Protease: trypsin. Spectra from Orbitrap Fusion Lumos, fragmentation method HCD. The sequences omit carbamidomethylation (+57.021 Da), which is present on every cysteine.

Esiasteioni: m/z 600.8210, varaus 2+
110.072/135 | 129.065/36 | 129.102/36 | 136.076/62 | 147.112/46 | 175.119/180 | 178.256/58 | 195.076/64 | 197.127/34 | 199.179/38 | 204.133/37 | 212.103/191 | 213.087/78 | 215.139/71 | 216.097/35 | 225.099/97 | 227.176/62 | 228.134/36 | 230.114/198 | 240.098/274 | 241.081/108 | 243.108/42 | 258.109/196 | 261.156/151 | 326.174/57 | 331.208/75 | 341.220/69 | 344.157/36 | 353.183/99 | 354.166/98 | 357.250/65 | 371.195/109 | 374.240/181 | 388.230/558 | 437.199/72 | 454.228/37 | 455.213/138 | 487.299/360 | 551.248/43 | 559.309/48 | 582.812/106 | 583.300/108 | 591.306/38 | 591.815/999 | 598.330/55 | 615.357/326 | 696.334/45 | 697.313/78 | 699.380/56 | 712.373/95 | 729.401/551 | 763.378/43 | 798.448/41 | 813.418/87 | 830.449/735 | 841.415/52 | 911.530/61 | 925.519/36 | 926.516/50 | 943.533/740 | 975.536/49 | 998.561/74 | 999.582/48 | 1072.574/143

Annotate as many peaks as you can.
y1 +R at 175.119 | y3 +GV at 331.208 | y4 +G at 388.230 | y5 +V at 487.299 | y6 +Q at 615.357 | y7 +N at 729.401 | y8 +T at 830.449 | y9 +L at 943.533 | y10 +E at 1072.574 | b2 +QE at 258.109 | b3 +L at 371.195 | b7 at 813.418 | y6-NH3 at 598.330 | y7-NH3 at 712.373 | y9-H2O at 925.519 | b2-H2O at 240.098 | b2-NH3 at 241.081 | b3-H2O at 353.183 | b3-NH3 at 354.166 | b4-H2O at 454.228 | b4-NH3 at 455.213 | b6-H2O at 696.334 | b6-NH3 at 697.313 | a2 at 230.114 | p-H2O²⁺ at 591.815 | int(LT-H2O) at 197.127 | int(LT) at 215.139 | int(TN) at 216.097 | int(QV) at 228.134 | int(NQ) at 243.108 | int(TNQ) at 344.157

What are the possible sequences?
QELTNQVGGVR
Match probability: 99%